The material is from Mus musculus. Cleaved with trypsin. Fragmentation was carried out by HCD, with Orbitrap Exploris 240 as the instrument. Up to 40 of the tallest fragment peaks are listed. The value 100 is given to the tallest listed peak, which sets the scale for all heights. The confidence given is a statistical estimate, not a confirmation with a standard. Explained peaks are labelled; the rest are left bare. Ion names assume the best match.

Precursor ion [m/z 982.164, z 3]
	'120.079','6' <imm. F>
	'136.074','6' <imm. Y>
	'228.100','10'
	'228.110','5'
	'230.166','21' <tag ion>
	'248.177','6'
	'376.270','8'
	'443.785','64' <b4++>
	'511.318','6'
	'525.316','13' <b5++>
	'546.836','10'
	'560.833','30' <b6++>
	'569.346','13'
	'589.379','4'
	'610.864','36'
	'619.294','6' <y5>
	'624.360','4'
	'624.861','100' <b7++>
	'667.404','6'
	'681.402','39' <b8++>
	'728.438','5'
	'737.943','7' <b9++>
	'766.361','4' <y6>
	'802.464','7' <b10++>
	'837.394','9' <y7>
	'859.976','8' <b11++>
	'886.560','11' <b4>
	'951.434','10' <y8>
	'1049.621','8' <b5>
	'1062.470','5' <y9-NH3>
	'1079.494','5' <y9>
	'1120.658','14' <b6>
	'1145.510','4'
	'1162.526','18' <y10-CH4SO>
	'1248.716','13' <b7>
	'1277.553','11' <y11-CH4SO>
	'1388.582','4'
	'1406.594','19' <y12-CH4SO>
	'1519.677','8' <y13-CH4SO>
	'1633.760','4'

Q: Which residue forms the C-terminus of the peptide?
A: Aspartate, symbol D.

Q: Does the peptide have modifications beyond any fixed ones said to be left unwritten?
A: Yes - a TMT 6/10/11-plex tag on the N-terminus, a TMT 6/10/11-plex tag on K2 and oxidation on M12.

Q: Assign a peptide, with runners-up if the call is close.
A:
  [+229.1629]-IK[+229.1629]ADYAQLLEDM[+15.9949]QNAFRSLED	high

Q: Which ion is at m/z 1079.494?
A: The ion y9 accounts for m/z 1079.494: the last 9 residues (QNAFRSLED), charge 1+.

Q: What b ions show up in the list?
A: b4, b5, b6, b7, b8, b9, b10 and b11.

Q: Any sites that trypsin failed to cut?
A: Count: 2. Location: after K2 and R17.